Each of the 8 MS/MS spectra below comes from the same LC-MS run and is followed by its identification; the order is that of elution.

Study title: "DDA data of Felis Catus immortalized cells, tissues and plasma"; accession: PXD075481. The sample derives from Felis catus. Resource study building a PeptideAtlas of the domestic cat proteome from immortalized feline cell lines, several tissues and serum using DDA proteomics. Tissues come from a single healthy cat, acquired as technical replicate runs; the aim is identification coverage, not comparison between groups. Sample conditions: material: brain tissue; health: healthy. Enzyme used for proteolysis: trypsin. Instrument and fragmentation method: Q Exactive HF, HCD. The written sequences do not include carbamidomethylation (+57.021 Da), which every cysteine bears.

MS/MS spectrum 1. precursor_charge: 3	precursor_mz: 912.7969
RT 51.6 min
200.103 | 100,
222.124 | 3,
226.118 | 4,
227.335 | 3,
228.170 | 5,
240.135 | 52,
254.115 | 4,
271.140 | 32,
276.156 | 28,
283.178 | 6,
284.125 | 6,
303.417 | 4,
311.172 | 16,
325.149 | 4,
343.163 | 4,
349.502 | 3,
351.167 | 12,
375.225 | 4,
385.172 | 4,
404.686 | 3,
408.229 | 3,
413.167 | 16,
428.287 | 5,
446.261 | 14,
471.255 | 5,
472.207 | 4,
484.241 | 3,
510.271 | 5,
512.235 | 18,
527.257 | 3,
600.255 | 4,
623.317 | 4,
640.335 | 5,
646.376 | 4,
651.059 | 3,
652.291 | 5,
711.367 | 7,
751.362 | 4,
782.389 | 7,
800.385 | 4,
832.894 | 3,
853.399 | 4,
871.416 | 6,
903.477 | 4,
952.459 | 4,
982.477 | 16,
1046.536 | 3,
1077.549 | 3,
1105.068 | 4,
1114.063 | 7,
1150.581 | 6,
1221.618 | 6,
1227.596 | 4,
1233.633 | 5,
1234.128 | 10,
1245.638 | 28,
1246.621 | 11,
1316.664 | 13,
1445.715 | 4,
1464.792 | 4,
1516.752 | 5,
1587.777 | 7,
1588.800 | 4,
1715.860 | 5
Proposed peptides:
* AQAPAAPADEVKAAEAPASSEQTVAVKE: 99%
Elemental formula: C116H190N32O44
Explained intensity: 74%
Bonds covered: 16 of 27
Assignments: 200.103 b2 | 228.170 internal VK | 240.135 internal APA | 254.115 b3-NH3 | 271.140 b3 | 276.156 y2 | 284.125 internal PAD | 311.172 internal APAA | 343.163 internal AAEA | 351.167 b4-NH3 | 375.225 y3 | 413.167 internal PADE | 446.261 y4 | 472.207 internal PASSE | 510.271 b6 | 512.235 internal PADEV | 623.317 y12 2+ | 640.335 internal PADEVK | 646.376 y6 | 903.477 y8 | 1077.549 y10 | 1105.068 y22-H2O 2+ | 1114.063 y22 2+ | 1233.633 y25 2+ | 1234.128 y25 2+ M+1 | 1245.638 y12 | 1316.664 y13 | 1445.715 y14 | 1516.752 y15 | 1587.777 y16 | 1588.800 b17 | 1715.860 y17

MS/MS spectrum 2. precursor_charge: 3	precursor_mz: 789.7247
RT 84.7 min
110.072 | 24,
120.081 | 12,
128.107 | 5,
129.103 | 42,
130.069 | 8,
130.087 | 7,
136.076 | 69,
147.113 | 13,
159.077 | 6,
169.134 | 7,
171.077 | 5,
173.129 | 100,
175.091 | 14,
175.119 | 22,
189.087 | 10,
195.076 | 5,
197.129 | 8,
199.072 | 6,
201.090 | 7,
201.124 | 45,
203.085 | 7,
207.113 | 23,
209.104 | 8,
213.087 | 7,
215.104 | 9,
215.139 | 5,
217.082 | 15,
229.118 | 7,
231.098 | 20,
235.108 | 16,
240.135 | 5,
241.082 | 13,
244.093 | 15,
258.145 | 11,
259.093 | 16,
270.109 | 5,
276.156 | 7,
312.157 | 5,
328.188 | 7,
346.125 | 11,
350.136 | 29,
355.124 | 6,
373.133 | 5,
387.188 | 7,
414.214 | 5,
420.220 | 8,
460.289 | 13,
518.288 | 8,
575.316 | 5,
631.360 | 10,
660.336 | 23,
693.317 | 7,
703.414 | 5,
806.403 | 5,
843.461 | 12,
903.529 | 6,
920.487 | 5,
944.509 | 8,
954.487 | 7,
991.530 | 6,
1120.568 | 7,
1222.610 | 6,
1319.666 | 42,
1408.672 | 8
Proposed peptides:
* VDLFYLHAPDHDTPVEETLR: 90%
Elemental formula: C107H159N27O34
Explained intensity: 20%
Bonds covered: 6 of 19
Assignments: 110.072 Imm-H | 120.081 Imm-F | 136.076 Imm-Y | 175.119 y1 | 215.104 b2 | 328.188 b3 | 414.214 internal YLH | 843.461 y7 | 944.509 y8 | 1408.672 y12

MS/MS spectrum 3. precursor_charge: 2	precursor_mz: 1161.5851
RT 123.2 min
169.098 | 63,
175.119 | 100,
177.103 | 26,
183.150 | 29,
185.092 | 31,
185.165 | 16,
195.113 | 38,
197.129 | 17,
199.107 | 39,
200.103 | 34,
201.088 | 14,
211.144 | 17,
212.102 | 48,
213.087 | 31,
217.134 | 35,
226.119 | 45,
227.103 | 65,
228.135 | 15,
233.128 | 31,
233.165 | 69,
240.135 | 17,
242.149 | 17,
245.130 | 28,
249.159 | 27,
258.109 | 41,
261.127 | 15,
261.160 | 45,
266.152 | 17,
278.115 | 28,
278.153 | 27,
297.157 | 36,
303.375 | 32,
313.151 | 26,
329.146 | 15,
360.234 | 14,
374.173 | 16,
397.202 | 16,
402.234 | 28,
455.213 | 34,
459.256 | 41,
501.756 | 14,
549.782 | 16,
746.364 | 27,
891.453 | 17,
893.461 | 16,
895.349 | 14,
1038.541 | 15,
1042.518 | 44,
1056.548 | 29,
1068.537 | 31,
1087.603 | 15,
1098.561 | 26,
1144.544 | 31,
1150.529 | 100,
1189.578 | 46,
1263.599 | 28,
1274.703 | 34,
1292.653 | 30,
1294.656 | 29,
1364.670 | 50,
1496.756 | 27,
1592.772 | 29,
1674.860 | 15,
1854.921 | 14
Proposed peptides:
* FILQEVDITLPENSAWYQR: 90%
Elemental formula: C107H160N26O32
Explained intensity: 20%
Bonds covered: 5 of 18
Assignments: 175.119 y1 | 233.165 a2 | 261.160 b2 | 1150.529 y9 | 1364.670 y11 | 1592.772 y13

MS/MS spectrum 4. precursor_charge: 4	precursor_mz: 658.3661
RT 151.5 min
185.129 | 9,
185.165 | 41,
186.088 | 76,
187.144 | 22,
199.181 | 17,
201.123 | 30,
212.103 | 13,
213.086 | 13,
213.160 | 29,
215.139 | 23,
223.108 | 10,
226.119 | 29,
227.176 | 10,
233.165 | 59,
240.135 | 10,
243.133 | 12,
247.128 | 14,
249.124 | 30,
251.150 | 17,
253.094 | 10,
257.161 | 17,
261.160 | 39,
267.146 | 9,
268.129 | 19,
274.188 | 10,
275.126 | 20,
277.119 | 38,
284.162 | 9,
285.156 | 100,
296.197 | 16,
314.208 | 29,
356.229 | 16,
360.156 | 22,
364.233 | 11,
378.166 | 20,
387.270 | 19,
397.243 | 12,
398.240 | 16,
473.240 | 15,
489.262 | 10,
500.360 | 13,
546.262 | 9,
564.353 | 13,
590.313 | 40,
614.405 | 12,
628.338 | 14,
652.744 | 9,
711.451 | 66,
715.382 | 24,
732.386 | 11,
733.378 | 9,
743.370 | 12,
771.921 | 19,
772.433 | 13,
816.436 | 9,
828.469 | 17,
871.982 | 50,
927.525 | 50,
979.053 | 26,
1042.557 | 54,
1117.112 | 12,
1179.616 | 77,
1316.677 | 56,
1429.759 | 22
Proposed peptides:
* NAVLFETISLIIHHDSEPNLLVR: 99%
Elemental formula: C119H192N32O35
Explained intensity: 84%
Bonds covered: 17 of 22
Assignments: 185.165 internal VL-CO | 186.088 b2 | 187.144 internal TI-CO | 199.181 internal LI-CO | 201.123 internal IS | 212.103 internal PN | 213.160 internal VL | 215.139 internal TI | 227.176 internal LI | 233.165 internal LF-CO | 249.124 internal FE-CO | 251.150 internal IH | 253.094 internal HD | 257.161 a3 | 261.160 internal LF | 267.146 b3-H2O | 268.129 b3-NH3 | 274.188 y2 | 275.126 internal HH | 277.119 internal FE | 285.156 b3 | 296.197 internal ISL-H2O | 314.208 internal ISL | 356.229 y6 2+ | 360.156 internal FET-H2O | 364.233 internal IIH | 378.166 internal FET | 387.270 y3 | 398.240 b4 | 500.360 y4 | 590.313 y10 2+ | 614.405 y5 | 711.451 y6 | 715.382 y12 2+ | 771.921 y13 2+ | 828.469 y14 2+ | 871.982 y15 2+ | 927.525 y8 | 979.053 y17 2+ | 1042.557 y9 | 1117.112 y19 2+ | 1179.616 y10 | 1316.677 y11 | 1429.759 y12

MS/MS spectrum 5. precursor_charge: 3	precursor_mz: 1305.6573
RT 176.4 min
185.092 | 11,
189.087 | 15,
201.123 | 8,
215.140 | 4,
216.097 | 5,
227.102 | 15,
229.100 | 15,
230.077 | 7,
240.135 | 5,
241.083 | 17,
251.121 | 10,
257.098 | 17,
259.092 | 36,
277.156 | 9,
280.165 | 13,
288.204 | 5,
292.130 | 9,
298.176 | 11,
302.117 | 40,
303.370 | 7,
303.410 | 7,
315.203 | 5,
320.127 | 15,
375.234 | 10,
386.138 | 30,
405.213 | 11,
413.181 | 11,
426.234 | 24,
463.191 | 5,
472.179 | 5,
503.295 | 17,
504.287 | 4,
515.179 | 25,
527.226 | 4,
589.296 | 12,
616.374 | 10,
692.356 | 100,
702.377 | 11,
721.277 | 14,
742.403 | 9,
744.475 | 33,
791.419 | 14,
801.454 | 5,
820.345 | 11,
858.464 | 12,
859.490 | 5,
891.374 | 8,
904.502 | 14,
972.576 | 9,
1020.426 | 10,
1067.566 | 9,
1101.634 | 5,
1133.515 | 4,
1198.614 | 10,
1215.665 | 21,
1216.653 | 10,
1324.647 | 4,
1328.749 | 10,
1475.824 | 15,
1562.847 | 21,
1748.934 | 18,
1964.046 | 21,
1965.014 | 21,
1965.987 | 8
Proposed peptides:
* TSMFPSLQYLVVNDNQISQWSFINELDKLQSLR as its M+1 isotope: 90%
Elemental formula: C176H273N45O54S
Explained intensity: 41%
Bonds covered: 16 of 32
Assignments: 189.087 b2 | 280.165 internal PSL-H2O | 288.204 y2 | 292.130 a3 | 298.176 internal PSL | 302.117 b3-H2O | 320.127 b3 | 375.234 y3 | 405.213 internal LQY | 426.234 internal PSLQ | 472.179 internal NDNQ | 503.295 y4 | 589.296 internal PSLQY | 616.374 y5 | 702.377 internal PSLQYL | 744.475 y6 | 859.490 y7 | 972.576 y8 | 1101.634 y9 | 1215.665 y10 | 1328.749 y11 | 1475.824 y12 | 1562.847 y13 | 1748.934 y14 | 1964.046 y16

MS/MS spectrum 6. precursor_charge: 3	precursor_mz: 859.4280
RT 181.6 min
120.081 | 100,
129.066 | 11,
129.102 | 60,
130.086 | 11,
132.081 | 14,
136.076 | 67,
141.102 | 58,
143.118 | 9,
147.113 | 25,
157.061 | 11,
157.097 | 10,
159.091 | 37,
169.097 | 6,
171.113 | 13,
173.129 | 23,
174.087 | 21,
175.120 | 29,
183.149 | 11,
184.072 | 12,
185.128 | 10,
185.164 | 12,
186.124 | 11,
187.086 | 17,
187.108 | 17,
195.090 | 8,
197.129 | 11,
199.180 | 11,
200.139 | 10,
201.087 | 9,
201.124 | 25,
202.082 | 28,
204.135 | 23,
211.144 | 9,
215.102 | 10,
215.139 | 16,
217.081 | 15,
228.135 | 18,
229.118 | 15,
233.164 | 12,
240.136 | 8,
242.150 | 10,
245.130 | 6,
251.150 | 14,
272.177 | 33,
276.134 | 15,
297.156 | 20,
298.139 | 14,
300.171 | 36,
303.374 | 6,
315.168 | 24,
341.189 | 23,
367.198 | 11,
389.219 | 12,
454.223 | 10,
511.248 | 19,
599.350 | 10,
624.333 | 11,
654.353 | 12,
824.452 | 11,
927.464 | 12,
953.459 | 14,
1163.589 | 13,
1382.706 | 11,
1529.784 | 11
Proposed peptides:
* NSIFQLMIHTLDPLAEELGSYGK: 90%
Elemental formula: C116H182N28O36S
Explained intensity: 44%
Bonds covered: 10 of 22
Assignments: 120.081 Imm-F | 129.102 y1-H2O | 130.086 y1-NH3 | 136.076 Imm-Y | 147.113 y1 | 174.087 a2 | 184.072 b2-H2O | 186.124 y2-H2O | 187.108 y2-NH3 | 202.082 b2 | 204.135 y2 | 297.156 b3-H2O | 298.139 b3-NH3 | 315.168 b3 | 367.198 y3 | 389.219 internal IFQ | 454.223 y4 | 511.248 y5 | 624.333 y6 | 953.459 y9 | 1163.589 y11

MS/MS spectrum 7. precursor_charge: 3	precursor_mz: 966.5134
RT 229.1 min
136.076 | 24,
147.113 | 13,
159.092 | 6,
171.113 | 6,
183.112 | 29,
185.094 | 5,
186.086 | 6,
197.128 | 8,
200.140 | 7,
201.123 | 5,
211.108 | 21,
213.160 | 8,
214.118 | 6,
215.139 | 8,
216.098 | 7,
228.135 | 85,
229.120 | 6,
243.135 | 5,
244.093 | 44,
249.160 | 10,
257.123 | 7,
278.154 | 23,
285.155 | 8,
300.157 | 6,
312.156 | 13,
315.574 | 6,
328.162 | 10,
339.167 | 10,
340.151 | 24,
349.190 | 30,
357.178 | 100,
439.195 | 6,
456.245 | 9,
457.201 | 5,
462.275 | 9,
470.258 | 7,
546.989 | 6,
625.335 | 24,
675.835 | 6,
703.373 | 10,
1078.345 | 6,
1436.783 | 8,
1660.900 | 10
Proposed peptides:
* LNEIVEAANAVISHIDQTALAVYIAMK: 90%
Elemental formula: C129H213N33O40S
Explained intensity: 84%
Bonds covered: 9 of 26
Assignments: 136.076 Imm-Y | 147.113 y1 | 171.113 internal AV | 183.112 internal IS-H2O | 186.086 internal AN | 200.140 a2 | 201.123 internal IS | 211.108 b2-NH3 | 213.160 internal IV | 215.139 internal EI-CO | 216.098 internal NE-CO | 228.135 b2 | 229.120 internal VE | 243.135 internal EI | 244.093 internal NE | 257.123 internal AAN | 278.154 y2 | 285.155 internal NAV | 300.157 internal VEA | 328.162 internal AANA | 339.167 b3-H2O | 340.151 b3-NH3 | 349.190 y3 | 357.178 b3 | 456.245 internal NEIV | 462.275 y4 | 470.258 b4 | 625.335 y5 | 1436.783 y13

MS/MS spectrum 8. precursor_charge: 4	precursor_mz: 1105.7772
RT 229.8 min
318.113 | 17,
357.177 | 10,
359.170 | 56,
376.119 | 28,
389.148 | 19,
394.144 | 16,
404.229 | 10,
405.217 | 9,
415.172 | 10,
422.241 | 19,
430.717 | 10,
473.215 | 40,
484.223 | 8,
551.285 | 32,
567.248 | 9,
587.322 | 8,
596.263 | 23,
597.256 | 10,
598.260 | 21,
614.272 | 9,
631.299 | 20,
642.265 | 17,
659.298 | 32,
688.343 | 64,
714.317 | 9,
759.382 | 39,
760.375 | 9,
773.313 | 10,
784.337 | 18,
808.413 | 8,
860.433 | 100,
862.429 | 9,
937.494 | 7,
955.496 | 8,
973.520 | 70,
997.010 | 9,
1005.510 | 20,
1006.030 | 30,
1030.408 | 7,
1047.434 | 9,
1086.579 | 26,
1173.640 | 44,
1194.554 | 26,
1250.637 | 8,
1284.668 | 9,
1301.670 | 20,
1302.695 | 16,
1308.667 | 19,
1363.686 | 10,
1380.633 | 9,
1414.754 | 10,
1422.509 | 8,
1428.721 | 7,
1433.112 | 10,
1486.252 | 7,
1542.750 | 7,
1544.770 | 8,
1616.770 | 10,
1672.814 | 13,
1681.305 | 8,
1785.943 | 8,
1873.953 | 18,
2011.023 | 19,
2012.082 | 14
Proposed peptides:
* AAPFNNWMEGAMEDLQDMFIVHSIEEIQSLITAHEQFK: 90%
Elemental formula: C197H295N49O61S3
Explained intensity: 69%
Bonds covered: 15 of 37
Assignments: 318.113 internal MEG | 357.177 internal DLQ | 359.170 internal PFN | 376.119 internal MED | 389.148 internal MEGA | 394.144 internal DMF | 404.229 y3-H2O | 405.217 y3-NH3 | 415.172 internal NNW | 422.241 y3 | 430.717 y7 2+ | 473.215 internal PFNN | 484.223 b5-NH3 | 551.285 y4 | 587.322 y10 2+ | 598.260 b6-NH3 | 659.298 internal PFNNW | 688.343 y5 | 759.382 y6 | 784.337 b7-NH3 | 860.433 y7 | 955.496 y8-H2O | 973.520 y8 | 997.010 y17-NH3 2+ | 1005.510 y17 2+ | 1086.579 y9 | 1173.640 y10 | 1250.637 y21 2+ | 1284.668 y11-NH3 | 1301.670 y11 | 1363.686 y23-NH3 2+ | 1414.754 y12 | 1428.721 y24 2+ | 1486.252 y25 2+ | 1785.943 y15